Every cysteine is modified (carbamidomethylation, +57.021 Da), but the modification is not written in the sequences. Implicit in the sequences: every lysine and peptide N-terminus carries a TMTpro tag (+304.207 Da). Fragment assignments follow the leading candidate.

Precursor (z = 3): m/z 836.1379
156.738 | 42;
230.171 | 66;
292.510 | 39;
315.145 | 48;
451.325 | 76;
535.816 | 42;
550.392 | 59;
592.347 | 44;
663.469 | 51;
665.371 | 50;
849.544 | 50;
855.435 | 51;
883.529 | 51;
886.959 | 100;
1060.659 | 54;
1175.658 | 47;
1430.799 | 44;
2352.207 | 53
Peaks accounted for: {"y1": 451.325, "y2": 550.392, "y3": 663.469, "y5": 849.544, "b6²⁺": 665.371, "b10²⁺": 886.959, "b5-NH3²⁺": 592.347}
Potential peptides:
  NKGEYEEAQDAIVK | 90%
Modified residues: only the fixed ones
Chemical formula: C92[13C]21H183N21[15N]6O35
Calculated monoisotopic mass: 2505.3897 Da
Protein's organism: Mus musculus
Neutral mass: 2505.392 Da
Order not fixed by the main ion series: N1-E6, E7-Q9

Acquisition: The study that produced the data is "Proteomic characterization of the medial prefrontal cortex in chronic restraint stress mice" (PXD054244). Material from Mus musculus was analysed. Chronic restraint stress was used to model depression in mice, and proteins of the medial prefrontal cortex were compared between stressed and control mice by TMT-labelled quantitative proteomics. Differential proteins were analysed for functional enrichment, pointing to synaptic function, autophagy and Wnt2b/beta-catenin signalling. Recorded for this sample: material: medial prefrontal cortex. Enzymatic digestion was performed using trypsin. Recorded on Orbitrap Fusion Lumos.